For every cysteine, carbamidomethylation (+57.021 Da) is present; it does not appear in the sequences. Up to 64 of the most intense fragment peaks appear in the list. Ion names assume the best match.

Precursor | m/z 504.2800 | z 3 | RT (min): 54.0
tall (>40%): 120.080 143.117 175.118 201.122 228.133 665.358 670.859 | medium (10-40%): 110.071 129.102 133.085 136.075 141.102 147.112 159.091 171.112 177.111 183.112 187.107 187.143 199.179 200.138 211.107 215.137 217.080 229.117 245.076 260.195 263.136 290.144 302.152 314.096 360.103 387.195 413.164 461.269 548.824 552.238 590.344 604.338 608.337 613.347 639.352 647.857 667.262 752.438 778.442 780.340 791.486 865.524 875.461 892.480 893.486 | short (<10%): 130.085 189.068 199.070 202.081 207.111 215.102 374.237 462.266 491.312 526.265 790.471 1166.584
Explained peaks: 143.117 a2, 171.112 b2, 175.118 y1, 290.144 y2, 360.103 internal DES[Formyl], 387.195 y3, 491.312 y8(2+), 548.824 y9(2+), 604.338 y10-H2O(2+), 613.347 y10(2+), 639.352 y5-NH3, 670.859 y11(2+), 752.438 y6-NH3, 865.524 y7-NH3
Possible identities:
1. AVDES[Formyl]VLLLRPDR 90%
Modified residues: formylation on S5
Elemental formula: C65H111N19O22
Precursor error: +2.0 ppm
Explained intensity: 32%
Cleavages seen: 7 of 12
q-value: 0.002
Protein: Alpha-2-macroglobulin-like protein 1 (A2ML1, A8K2U0)
Residues: 593-605
Order not shown by the fragments: A1-V2, V6-R10

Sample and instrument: Origin (species): Homo sapiens. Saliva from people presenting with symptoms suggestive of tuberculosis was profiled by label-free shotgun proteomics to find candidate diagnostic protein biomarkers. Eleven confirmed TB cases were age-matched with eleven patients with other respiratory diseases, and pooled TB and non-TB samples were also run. Salivary proteins methanol/chloroform precipitated, FASP trypsin digestion, C18 desalting; nanoLC C18 (60 min 6-40% acetonitrile gradient) on Q Exactive Orbitrap, top-10 data-dependent acquisition, positive mode. Sample conditions: material: saliva. The digesting enzyme was trypsin. Instrument = Q Exactive; fragmentation = HCD.